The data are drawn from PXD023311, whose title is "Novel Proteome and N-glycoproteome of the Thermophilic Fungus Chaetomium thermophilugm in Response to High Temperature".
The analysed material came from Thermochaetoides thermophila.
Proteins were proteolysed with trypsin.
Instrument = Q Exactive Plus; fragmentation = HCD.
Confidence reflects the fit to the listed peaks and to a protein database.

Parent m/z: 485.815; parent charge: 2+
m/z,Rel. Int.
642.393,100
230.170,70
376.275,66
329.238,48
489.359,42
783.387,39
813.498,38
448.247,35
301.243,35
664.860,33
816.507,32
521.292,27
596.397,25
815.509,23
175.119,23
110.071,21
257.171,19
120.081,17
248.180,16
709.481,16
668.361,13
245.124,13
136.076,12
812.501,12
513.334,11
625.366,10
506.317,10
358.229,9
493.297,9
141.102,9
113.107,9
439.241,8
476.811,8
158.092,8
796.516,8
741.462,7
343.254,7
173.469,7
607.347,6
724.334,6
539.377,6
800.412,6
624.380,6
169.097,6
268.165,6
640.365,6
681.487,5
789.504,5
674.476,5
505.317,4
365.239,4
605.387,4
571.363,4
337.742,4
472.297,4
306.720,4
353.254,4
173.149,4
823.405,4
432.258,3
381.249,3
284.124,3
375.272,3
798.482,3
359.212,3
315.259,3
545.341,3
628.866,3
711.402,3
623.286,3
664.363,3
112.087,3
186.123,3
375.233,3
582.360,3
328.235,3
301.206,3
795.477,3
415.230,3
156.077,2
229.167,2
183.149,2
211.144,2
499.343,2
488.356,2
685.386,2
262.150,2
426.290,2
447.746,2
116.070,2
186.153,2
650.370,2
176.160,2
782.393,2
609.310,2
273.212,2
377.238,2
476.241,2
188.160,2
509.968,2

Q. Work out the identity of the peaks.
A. {"y1": 175.119, "y2": 262.150, "y3": 375.233, "y4": 432.258, "y5": 545.341, "y6": 642.393, "b1": 329.238, "b2": 426.290, "b3": 539.377, "b4": 596.397, "b5": 709.481, "b6": 796.516, "y1-NH3": 158.092, "y2-NH3": 245.124, "y4-NH3": 415.230, "y6-H2O": 624.380, "y6-NH3": 625.366, "a1": 301.243, "a5": 681.487, "precursor-H2O 2+": 476.811, "internal PLG": 268.165, "internal PLGL": 381.249, "immonium R-NH3": 112.087, "intact tag": 230.170}

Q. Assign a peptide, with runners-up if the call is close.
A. [TMT6plex]-VPLGLSR, very strong

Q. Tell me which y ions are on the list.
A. y1, y2, y3, y4, y5 and y6.

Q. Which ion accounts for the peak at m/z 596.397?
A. The ion at m/z 596.397 is b4, corresponding to the first 4 residues (VPLG), charge 1+.